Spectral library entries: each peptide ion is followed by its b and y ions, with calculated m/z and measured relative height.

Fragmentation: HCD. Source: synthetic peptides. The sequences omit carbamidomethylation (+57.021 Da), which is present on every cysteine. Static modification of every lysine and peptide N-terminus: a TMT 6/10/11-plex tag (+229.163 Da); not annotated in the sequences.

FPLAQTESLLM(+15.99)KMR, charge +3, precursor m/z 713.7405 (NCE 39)
175.119 24 [y1]; 306.159 5 [y2]; 332.212 5 [y3^2]; 377.239 100 [b1]; 462.272 1 [y5^2]; 474.291 5 [b2]; 562.330 6 [y7^2]; 587.375 23 [b3]
658.413 23 [b4]; 663.417 10 [y3]; 741.404 2 [y10^2]; 776.923 6 [y11^2]; 786.471 15 [b5]; 810.453 2 [y4]; 833.465 3 [y12^2]; 881.991 24 [y13^2]
887.519 5 [b6]; 923.537 11 [y5]; 983.051 2 [b13^2]; 1016.561 5 [b7]; 1103.593 4 [b8]; 1216.677 1 [b9]

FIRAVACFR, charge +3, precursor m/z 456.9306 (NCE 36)
175.119 47 [y1]; 241.613 2 [y3^2]; 277.131 3 [y4^2]; 322.187 12 [y2]; 323.716 37 [b3^2]; 359.234 3 [b4^2]; 377.239 53 [b1]; 408.768 13 [b5^2]
440.235 5 [y7^2]; 444.287 34 [b6^2]; 482.218 31 [y3]; 496.777 17 [y8^2]; 524.302 40 [b7^2]; 553.255 100 [y4]; 597.836 15 [b8^2]; 652.324 40 [y5]
723.361 60 [y6]

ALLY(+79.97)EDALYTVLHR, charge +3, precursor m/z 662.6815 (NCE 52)
175.119 41 [y1]; 301.207 76 [b1]; 312.178 11 [y2]; 414.291 100 [b2]; 425.262 12 [y3]; 451.266 2 [y7^2]; 524.330 9 [y4]; 527.375 69 [b3]
625.378 14 [y5]; 770.405 16 [b4]; 788.441 9 [y6]; 899.448 6 [b5]; 1014.475 17 [b6]; 1085.512 2 [b7]

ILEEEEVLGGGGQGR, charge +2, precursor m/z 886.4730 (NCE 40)
175.119 33 [y1]; 232.140 11 [y2]; 343.254 100 [b1]; 360.199 5 [y3]; 417.220 10 [y4]; 456.338 42 [b2]; 474.242 10 [y5]; 531.263 13 [y6]
585.381 40 [b3]; 588.285 30 [y7]; 701.369 23 [y8]; 714.424 28 [b4]; 800.437 28 [y9]; 843.466 34 [b5]; 929.480 21 [y10]; 972.509 55 [b6]
1058.522 19 [y11]; 1071.577 20 [b7]; 1184.661 5 [b8]; 1187.565 18 [y12]; 1241.683 2 [b9]; 1316.608 15 [y13]; 1429.692 26 [y14]